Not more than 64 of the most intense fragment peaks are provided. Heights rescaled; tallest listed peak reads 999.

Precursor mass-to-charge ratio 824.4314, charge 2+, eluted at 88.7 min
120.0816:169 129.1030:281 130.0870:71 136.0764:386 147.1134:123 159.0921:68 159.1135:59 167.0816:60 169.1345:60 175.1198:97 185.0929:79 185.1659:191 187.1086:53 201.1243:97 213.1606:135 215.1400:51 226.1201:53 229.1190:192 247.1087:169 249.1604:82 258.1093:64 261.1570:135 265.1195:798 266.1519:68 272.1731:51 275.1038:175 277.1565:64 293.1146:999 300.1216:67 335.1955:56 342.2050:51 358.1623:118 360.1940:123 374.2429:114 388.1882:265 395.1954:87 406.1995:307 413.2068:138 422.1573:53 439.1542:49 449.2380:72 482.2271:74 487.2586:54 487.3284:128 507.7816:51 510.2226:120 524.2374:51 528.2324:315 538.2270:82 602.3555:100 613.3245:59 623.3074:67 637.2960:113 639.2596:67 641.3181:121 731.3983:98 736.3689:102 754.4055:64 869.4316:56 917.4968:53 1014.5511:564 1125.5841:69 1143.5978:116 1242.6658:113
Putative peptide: EYIVEPSVEDILNK
Conf.: high, 99%
Lower-ranked matches: none found
Chemical formula: C74H118N16O26 | Calculated mass: 1646.8403 Da | Mass error: +4.8 ppm | Intensity explained: 76% | Cleavages seen: 11 of 13 | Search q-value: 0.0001 | Taxon: Kuenenia stuttgartiensis | Precursor neutral mass: 1646.848 Da
Assignments: 147.1134 y1, 261.1570 y2, 374.2429 y3, 487.3284 y4, 602.3555 y5, 731.3983 y6, 917.4968 y8, 1014.5511 y9, 507.7816 y9(2+), 1143.5978 y10, 1242.6658 y11, 293.1146 b2, 406.1995 b3, 129.1030 y1-18, 130.0870 y1-17, 1125.5841 y10-18, 613.3245 y11-17(2+), 275.1038 b2-18, 388.1882 b3-18, 487.2586 b4-18, 265.1195 a2, 159.1135 internal SV-28, 167.0816 internal PS-18, 185.0929 internal PS, 185.1659 internal IV-28, 187.1086 internal SV, 201.1243 internal VE-28, 213.1606 internal IV, 229.1190 internal VE, 249.1604 internal YI-28, 277.1565 internal YI, 342.2050 internal IVE, 358.1623 internal EDI, 413.2068 internal VEPS, 528.2324 internal PSVED, 641.3181 internal PSVEDI, 136.0764 immonium Y

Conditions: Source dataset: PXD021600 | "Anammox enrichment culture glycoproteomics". Species in the dataset: Candidatus Kuenenia stuttgartensis and Candidatus Brocadia sapporoensis. Digestion: trypsin. Data were collected with HCD fragmentation on Q Exactive.